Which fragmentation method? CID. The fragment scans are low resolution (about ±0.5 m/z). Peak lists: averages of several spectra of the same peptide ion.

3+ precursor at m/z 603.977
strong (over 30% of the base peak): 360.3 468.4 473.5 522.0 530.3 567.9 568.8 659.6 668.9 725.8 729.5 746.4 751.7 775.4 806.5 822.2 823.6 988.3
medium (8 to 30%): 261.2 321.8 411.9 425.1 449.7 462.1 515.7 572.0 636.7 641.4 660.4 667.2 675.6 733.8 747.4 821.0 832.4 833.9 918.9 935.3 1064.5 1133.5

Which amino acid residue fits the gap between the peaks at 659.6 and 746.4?
A gap of 86.8 fits serine (S), residue mass 87.0.

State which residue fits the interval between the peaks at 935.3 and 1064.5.
The step is 129.2; glutamate (E) has residue mass 129.0 and matches it.

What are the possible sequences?
FVDNFQALESWLVNK
Certainty: firm, 99%
Not ruled out: none found

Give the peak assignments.
y2 261.2, y3 360.3, b7++ 411.9, b8++ 468.4, y4 473.5, y9++ 530.3, y5-H2O 641.4, y5 659.6, y5 M+1 660.4, b12++ 725.8, y6 746.4, y6 M+1 747.4, b13++ 775.4, b14++ or y14++ 832.4, b8 935.3, b9 1064.5, b10-H2O 1133.5